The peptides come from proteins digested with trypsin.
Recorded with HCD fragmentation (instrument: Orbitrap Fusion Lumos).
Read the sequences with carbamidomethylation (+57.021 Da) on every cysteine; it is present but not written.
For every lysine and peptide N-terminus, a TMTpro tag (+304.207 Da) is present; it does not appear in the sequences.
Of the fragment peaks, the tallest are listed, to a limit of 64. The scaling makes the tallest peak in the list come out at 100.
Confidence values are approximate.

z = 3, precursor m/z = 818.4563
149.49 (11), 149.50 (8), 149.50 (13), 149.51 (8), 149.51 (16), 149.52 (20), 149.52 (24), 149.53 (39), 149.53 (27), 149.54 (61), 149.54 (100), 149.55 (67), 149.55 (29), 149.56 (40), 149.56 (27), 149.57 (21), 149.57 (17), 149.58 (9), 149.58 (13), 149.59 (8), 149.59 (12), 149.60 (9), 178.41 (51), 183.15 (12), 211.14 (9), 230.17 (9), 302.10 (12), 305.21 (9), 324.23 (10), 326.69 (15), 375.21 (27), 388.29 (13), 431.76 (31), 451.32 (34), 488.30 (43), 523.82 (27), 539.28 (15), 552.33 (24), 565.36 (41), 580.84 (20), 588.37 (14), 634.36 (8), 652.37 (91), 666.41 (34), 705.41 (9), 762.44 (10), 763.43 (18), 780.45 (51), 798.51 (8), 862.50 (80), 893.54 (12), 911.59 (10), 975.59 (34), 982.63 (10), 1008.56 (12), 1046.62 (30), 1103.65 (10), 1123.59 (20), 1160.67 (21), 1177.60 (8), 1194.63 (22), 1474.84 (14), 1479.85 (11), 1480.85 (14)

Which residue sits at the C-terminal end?
Lysine [K].

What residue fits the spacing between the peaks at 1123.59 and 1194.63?
Difference 71.04, in line with alanine (A) (residue mass 71.04).

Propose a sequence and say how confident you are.
M(+15.99)SLPLLAGGVADDINTNK
Chance of being right: 0.99

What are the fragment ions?
internal ADD	302.10
whole tag	305.21
internal LPL	324.23
y1	451.32
b2	539.28
y2	565.36
b3-64	588.37
b3-18	634.36
b3	652.37
y3	666.41
y4-18	762.44
y4-17	763.43
y4	780.45
b5-64	798.51
b5	862.50
y5	893.54
b6-64	911.59
b6	975.59
b7-64	982.63
y6	1008.56
b7	1046.62
b8	1103.65
y7	1123.59
b9	1160.67
y8-17	1177.60
y8	1194.63

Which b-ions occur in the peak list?
b2, b3, b5, b6, b7, b8 and b9.